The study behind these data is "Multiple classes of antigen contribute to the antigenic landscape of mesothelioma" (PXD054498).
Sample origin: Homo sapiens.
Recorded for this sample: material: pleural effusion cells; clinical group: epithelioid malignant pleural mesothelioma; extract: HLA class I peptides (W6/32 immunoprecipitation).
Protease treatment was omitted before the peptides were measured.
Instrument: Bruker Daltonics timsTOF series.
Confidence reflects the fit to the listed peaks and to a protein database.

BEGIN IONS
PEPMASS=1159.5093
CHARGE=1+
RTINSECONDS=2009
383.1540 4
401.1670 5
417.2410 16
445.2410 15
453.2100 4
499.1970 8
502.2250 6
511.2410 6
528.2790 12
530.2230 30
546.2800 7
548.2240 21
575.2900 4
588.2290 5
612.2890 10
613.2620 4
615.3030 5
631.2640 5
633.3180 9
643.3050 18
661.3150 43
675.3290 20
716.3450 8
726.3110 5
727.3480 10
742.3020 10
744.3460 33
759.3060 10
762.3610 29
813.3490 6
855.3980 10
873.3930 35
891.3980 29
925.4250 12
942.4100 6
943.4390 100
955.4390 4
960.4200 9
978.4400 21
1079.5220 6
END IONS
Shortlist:
  SEPSFITESY (secure, 99%)
Modified residues: none
Calculated mass: 1158.5081 Da
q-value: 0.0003
Protein: Protein C-ets-1 (ETS1, P14921)
Residues: 176-185
Species: Homo sapiens
Observed mass: 1158.502 Da
Residues the ladder does not order: S1-E2, P3-S4
Fragment ions: y4 (499.1970); y5 (612.2890); y8 (943.4390); b4 (401.1670); b5 (548.2240); b6 (661.3150); b7 (762.3610); b8 (891.3980); b9 (978.4400); y8-18 (925.4250); b5-18 (530.2230); b6-18 (643.3050); b7-18 (744.3460); b8-18 (873.3930); b9-18 (960.4200); a6 (633.3180); PSFI internal (445.2410); PSFITE internal (675.3290)